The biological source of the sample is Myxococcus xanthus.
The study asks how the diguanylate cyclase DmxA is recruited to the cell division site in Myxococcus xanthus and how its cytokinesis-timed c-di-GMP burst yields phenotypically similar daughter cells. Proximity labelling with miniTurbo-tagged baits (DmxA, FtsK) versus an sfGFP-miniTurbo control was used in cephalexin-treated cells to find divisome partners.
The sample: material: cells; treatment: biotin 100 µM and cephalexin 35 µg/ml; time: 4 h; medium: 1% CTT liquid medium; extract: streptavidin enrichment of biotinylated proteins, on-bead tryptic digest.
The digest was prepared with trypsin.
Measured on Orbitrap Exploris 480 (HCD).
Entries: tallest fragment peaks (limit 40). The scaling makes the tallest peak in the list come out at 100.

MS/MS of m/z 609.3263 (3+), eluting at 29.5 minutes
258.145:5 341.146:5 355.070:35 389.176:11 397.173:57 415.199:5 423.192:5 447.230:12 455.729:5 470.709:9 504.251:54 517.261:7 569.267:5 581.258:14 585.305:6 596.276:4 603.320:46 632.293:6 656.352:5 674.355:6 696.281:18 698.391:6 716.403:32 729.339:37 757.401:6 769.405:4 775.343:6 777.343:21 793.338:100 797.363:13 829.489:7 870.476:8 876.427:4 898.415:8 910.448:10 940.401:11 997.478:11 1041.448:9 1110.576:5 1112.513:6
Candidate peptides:
- VTPQDIDEVILVGGQSR 0.90
Theoretical neutral mass: 1824.9581 Da
Precursor mass error: -0.6 ppm
Bond coverage: 6 of 16
Peak labels:
- int(PQD), 341.146
- y4, 447.230
- y5, 504.251
- y6-H2O, 585.305
- y6, 603.320
- y7-H2O, 698.391
- y7, 716.403
- y8, 829.489
- b8, 898.415
- b9, 997.478
- b10, 1110.576
Further peaks fit a co-eluting peptide: ITMSLGIATFPDSAM[Oxidation]EK (3+, m/z 609.97): y3 423.192, y5 581.258, y6 696.281, y7 793.338, y8 940.401, y9 1041.448